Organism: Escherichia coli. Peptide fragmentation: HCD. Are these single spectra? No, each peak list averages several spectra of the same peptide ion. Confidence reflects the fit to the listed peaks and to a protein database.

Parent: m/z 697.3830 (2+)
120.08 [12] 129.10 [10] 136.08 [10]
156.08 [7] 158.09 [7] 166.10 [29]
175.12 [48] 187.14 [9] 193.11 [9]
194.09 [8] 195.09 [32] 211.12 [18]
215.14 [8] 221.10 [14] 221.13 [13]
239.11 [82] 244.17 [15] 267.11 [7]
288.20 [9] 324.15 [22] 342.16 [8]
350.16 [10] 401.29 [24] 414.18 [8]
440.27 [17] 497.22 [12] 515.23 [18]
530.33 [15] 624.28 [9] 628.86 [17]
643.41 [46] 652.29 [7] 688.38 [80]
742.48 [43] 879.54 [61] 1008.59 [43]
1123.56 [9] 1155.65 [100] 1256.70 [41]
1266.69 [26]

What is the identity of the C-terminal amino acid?
Arginine, written R.

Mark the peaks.
y1 175.12, y2 288.20, y3 401.29, y4 530.33, y5 643.41, y6 742.48, y7 879.54, y7++ 440.27, y8 1008.59, y9 1155.65, y10 1256.70, y10++ 628.86, b2 239.11, b4 515.23, b5 652.29, y1-NH3 158.09, b2-H2O 221.10, b4-H2O 497.22, a2 211.12, a5 624.28, p-H2O++ 688.38, int EH 267.11, int FEH 414.18, immonium F 120.08

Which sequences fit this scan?
HTFEHVLELLR
Match probability: 0.99